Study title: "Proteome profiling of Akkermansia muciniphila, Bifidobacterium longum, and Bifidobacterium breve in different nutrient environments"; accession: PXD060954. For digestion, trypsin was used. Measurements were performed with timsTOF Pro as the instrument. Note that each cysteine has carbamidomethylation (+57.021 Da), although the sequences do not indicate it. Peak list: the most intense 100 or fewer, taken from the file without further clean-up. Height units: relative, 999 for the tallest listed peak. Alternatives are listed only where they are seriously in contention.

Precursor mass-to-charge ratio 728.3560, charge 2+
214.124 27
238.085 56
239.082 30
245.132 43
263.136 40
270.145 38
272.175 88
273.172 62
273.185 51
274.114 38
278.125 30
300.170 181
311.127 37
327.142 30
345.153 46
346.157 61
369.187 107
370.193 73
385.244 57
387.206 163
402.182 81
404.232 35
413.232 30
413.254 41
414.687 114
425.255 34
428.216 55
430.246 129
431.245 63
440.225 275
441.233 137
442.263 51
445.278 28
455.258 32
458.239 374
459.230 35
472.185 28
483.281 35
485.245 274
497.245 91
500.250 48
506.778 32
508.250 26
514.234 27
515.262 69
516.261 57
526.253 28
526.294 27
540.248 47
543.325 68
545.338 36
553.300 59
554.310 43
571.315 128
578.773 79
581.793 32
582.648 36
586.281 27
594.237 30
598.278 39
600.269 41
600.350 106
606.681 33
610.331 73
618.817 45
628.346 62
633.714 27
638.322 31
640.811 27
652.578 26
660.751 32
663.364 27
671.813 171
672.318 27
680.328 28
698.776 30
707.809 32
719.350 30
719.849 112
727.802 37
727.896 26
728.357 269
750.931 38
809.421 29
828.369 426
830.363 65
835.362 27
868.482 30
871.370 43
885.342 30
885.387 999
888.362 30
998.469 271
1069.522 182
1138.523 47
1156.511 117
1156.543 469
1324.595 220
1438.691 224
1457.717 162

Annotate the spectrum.
885.387 = y7, 1156.543 = y10, 828.369 = y6, 458.239 = b4, 440.225 = b4-H2O, 485.245 = y3, 998.469 = y8, 728.357 = p++, 1324.595 = y11-H2O, 1069.522 = y9, 300.170 = b2, 671.813 = y11++, 387.206 = b3, 441.233 = b4-H2O 13C, 430.246 = a4, 571.315 = b5, 414.687 = y6++, 719.849 = p-NH3++, 369.187 = b3-H2O, 600.350 = a6, 272.175 = a2, 578.773 = y10++, 610.331 = b6-H2O, 543.325 = a5, 431.245 = a4 13C, 628.346 = b6, 1138.523 = y10-H2O, 345.153 = WSA internal, 600.269 = y4, 327.142 = WSA-H2O internal, 719.350 = p-H2O++, 526.253 = y9-H2O++, 672.318 = y11++ 13C

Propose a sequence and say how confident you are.
1. IWSALGPMDYFR 99%

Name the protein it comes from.
ATP-grasp domain-containing protein (Amuc_0730, B2UQ32), residues 264 to 275.

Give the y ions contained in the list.
y3, y4, y6, y7, y8, y9, y10 and y11.

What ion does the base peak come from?
Assignment for m/z 885.387: y7, i.e. the last 7 residues (GPMDYFR), charge 1+.

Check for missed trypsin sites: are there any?
None were missed.